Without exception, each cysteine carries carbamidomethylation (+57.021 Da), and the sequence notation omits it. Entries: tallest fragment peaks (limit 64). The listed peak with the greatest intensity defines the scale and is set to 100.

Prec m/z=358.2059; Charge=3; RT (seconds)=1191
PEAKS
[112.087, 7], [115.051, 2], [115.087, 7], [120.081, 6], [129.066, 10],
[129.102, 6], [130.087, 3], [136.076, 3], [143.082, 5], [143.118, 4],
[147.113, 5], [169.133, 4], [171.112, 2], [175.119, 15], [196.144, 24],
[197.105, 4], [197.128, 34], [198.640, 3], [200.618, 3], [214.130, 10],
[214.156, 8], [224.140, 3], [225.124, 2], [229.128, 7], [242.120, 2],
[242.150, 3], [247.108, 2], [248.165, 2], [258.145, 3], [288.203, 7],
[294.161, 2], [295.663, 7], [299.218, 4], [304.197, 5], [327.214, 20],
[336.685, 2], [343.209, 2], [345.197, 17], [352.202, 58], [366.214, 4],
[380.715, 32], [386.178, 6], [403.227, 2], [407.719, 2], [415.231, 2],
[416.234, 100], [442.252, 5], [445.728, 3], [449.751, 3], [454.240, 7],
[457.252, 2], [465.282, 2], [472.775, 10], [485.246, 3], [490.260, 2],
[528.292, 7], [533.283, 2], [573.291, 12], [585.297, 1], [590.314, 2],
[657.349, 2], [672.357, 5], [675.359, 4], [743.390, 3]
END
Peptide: QIAAVMQRR [confident, 99%]
Calculated mass: 1071.5971 Da; Mass error: -1.2 ppm; Share of listed intensity explained: 59%; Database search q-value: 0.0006; Protein match: Aspartate aminotransferase, cytoplasmic (Got1, P05201); Protein's organism: Mus musculus; Stretches of unproven order: M6-R8
Fragment matches: 175.12 (y1 +R); 590.31 (y4 +MQR); 295.66 (y4^2); 345.20 (y5^2 +V); 380.72 (y6^2 +A); 416.23 (y7^2 +A); 472.78 (y8^2 +I); 242.15 (b2 +QI); 449.75 (b8^2); 442.25 (y3-NH3); 573.29 (y4-NH3); 672.36 (y5-NH3); 336.69 (y5-NH3^2); 743.39 (y6-NH3); 407.72 (y7-NH3^2); 224.14 (b2-H2O); 225.12 (b2-NH3); 366.21 (b4-H2O); 465.28 (b5-H2O); 214.16 (a2); 352.20 (prec-H2O^3); 115.09 (int(AA-CO)); 143.08 (int(AA)); 143.12 (int(AV-CO)); 171.11 (int(AV)); 112.09 (imm(R-NH3))

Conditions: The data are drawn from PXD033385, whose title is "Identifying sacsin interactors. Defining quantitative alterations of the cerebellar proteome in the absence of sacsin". Organisms in this study: Homo sapiens and Mus musculus. Experimental condition: strain: C57BL/6; material: cerebellum; genotype: wild type; extract: whole tissue lysate (8 M urea); method: Orbitrap Exploris 480. Proteins were digested with trypsin. Fragmentation | HCD.